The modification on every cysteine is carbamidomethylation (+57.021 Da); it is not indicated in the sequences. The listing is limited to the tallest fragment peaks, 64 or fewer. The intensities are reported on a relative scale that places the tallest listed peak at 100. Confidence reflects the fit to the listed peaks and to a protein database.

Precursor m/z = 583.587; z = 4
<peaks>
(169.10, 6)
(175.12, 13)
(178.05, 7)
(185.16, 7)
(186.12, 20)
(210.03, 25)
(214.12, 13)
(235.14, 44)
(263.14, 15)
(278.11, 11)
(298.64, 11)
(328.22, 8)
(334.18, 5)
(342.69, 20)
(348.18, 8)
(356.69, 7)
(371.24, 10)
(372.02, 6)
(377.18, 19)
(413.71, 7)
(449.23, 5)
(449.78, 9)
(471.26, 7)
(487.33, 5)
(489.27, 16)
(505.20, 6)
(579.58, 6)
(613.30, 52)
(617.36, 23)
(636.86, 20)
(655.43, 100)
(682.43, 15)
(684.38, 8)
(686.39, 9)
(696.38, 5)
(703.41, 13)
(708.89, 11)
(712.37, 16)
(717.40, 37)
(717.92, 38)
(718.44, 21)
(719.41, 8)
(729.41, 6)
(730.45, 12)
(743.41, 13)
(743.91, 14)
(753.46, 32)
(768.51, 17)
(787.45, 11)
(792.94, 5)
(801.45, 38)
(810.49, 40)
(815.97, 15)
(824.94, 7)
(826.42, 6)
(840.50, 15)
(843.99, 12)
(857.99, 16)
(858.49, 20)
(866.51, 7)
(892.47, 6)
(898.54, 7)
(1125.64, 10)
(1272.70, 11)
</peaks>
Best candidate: STRGPNVNAAVRPLPALKENVK (0.90)
Monoisotopic mass: 2330.3183 Da; Explained intensity: 40%; Bond coverage: 9 of 21; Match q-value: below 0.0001
Fragment matches:
- 613.30: b6
- 810.49: y15++
- 801.45: b16++
- 717.40: b14++
- 753.46: y14++
- 617.36: y5
- 858.49: b17++ 13C
- 857.99: b17++
- 712.37: b7
- 489.27: y4
- 682.43: y12++
- 730.45: y6
- 298.64: b6-NH3++
- 708.89: b14-NH3++
- 449.78: y8++
- 684.38: a7
- 348.18: b7-NH3++
- 471.26: y4-H2O
- 898.54: y8
- 356.69: b7++
- 413.71: b8++
- 826.42: b8
- 792.94: b16-NH3++
- 449.23: b9++

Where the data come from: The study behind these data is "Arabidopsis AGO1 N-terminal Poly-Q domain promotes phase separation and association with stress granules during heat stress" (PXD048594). Organism of origin: Arabidopsis thaliana. Recorded for this sample: material: seedlings, GFP immunoprecipitate. The protease used was trypsin. Instrument: Q Exactive Plus.